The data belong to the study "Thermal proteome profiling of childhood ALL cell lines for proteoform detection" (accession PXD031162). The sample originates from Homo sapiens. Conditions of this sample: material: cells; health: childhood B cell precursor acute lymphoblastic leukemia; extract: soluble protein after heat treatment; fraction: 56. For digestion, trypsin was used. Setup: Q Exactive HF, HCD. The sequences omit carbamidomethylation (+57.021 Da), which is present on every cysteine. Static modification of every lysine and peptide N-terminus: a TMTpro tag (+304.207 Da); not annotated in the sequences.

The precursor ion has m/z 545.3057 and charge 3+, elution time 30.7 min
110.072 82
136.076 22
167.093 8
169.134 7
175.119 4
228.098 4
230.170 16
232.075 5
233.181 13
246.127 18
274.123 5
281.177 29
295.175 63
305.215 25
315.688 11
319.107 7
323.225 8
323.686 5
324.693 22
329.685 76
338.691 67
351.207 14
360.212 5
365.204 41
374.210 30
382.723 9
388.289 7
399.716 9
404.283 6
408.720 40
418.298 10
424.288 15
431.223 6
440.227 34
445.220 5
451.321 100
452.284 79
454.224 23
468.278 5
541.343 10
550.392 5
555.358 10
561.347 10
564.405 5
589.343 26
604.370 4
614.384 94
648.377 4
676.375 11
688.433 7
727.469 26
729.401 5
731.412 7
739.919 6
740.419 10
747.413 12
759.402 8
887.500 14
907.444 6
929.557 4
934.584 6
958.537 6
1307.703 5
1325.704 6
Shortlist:
1. FHSACLYK	firm
Elemental formula: C63[13C]14H118N14[15N]4O18S
Monoisotopic mass: 1632.8943 Da
Precursor error: +0.6 ppm
Matched intensity: 71%
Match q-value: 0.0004
Protein: E3 ubiquitin-protein ligase listerin (LTN1, O94822)
Protein positions: 1741-1748
Species: Homo sapiens
Observed mass: 1632.895 Da
Order not fixed by the main ion series: none
Matched peaks: 451.321 y1 | 614.384 y2 | 727.469 y3 | 887.500 y4 | 958.537 y5 | 452.284 b1 | 589.343 b2 | 295.175 b2++ | 676.375 b3 | 338.691 b3++ | 747.413 b4 | 374.210 b4++ | 907.444 b5 | 454.224 b5++ | 329.685 b3-H2O++ | 729.401 b4-H2O | 365.204 b4-H2O++ | 445.220 b5-H2O++ | 424.288 a1 | 561.347 a2 | 648.377 a3 | 232.075 AC internal | 246.127 CL-CO internal | 274.123 CL internal | 319.107 SAC internal | 110.072 Imm-H | 136.076 Imm-Y | 305.215 cleaved tag